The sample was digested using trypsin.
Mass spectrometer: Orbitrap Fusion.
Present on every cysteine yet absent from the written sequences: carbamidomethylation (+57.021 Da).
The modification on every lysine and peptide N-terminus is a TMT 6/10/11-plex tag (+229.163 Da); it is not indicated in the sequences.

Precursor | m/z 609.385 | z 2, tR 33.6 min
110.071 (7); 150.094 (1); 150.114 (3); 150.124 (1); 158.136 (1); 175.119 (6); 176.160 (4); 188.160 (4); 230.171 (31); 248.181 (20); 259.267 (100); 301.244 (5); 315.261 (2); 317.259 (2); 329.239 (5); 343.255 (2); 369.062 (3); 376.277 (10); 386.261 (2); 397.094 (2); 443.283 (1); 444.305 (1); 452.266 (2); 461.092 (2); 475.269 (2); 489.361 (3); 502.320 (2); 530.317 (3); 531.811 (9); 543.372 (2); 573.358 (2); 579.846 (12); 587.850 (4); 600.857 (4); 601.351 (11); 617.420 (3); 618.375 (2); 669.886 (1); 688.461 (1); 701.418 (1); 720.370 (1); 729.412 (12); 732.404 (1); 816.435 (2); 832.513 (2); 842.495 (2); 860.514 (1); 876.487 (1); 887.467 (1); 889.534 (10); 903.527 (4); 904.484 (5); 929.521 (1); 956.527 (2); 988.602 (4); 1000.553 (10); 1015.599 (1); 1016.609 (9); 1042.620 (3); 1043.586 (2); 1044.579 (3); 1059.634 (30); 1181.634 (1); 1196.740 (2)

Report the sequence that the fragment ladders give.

A neutral mass of 1216.755 Da follows from the precursor at m/z 609.385 with charge 2+.

With water plus a proton (19.018) as the starting point, the y ladder from the C-terminus reads:
y1 376.277: +357.259 = K(+229.16)
y2 489.361: +113.084 = L/I
y3 617.420: +128.059 = Q
y4 688.461: +71.041 = A
y6 832.513: +144.052 = possibly G + S (order not shown)
y7 889.534: +57.021 = G
Intact peptide (MH+) less the final y ion: 328.23 = V with the terminal +229.16

b ladder (N-terminus first), start = proton (1.007):
b1 329.239: +328.232 = V with the terminal +229.16
b2 386.261: +57.022 = G
b3 443.283: +57.022 = G
b4 530.317: +87.034 = S
b5 601.351: +71.034 = A
b6 729.412: +128.061 = Q
b7 842.495: +113.083 = L/I
Step from the final b ion to the whole peptide (MH+ - H2O): 357.26 = K(+229.16)

Match: VGGSAQIK, calculated mass 1216.755 Da. These steps cannot tell L from I.

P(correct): 99%
Matched peaks:
376.277: y1
489.361: y2
617.420: y3
688.461: y4
832.513: y6
889.534: y7
329.239: b1
386.261: b2
443.283: b3
530.317: b4
601.351: b5
729.412: b6
842.495: b7
301.244: a1
502.320: a4
573.358: a5
701.418: a6
230.171: cleaved tag